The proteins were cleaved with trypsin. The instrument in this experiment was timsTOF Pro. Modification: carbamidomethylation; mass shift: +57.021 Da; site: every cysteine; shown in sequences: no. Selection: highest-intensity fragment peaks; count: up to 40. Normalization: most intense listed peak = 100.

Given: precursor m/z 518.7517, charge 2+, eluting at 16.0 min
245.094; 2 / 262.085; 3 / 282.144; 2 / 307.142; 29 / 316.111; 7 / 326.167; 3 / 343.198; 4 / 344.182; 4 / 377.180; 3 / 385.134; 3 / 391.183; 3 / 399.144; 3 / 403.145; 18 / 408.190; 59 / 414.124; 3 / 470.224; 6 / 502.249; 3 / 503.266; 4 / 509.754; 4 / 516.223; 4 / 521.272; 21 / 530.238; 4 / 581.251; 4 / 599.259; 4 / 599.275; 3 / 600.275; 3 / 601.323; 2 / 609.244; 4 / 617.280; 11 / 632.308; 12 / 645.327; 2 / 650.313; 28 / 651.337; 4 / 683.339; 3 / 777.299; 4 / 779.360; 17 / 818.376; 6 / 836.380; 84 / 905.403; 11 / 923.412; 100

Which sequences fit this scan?
LSGEEITCK [confident]

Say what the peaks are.
  923.412 y8
  836.380 y7
  408.190 y3
  307.142 y2
  650.313 y5
  521.272 y4
  403.145 internal-SGEE
  779.360 y6
  632.308 y5-H2O
  905.403 y8-H2O
  316.111 internal-GEE
  818.376 y7-H2O
  516.223 b5
  503.266 y4-H2O
  344.182 internal-EIT
  262.085 internal-TC

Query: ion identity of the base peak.
The signal at m/z 923.412 is annotated y8: the last 8 residues (SGEEITCK), charge 1+.

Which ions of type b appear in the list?
b5.